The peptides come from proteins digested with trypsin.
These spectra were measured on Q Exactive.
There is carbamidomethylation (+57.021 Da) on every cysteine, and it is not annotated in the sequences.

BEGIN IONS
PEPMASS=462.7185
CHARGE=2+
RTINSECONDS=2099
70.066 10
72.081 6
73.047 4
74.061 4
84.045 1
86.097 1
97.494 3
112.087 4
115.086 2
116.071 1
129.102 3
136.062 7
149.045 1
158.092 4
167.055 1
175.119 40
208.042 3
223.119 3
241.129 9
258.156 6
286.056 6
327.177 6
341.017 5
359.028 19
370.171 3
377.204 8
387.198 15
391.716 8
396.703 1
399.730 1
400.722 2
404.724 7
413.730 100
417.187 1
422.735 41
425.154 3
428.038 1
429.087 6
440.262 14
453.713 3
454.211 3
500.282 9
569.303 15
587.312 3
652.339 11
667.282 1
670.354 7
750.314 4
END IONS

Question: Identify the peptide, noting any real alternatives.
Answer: TRS[+79.9663]LPDR
Confidence in the match: secure
Alternative assignments: nothing close

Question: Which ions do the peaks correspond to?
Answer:
175.119 y1
387.198 y3
500.282 y4
667.282 y5
258.156 b2
425.154 b3
750.314 b6
158.092 y1-NH3
370.171 y3-NH3
569.303 y5-H3PO4
241.129 b2-NH3
327.177 b3-H3PO4
440.262 b4-H3PO4
652.339 b6-H3PO4
74.061 a1
413.730 prec-H3PO4²⁺
453.713 prec-H2O²⁺
70.066 Imm-P
86.097 Imm-L/I
112.087 Imm-R-NH3
454.211 prec-H2O²⁺ isotope

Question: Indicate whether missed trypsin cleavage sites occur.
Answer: Yes; the enzyme missed 1, after R2.

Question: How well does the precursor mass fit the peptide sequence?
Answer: Calculated m/z: 462.7186; error: -0.2 ppm.

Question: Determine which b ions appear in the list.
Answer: b2, b3 and b6.

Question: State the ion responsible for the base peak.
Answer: What appears at m/z 413.730 is prec-H3PO4²⁺, namely the whole peptide after loss of phosphoric acid.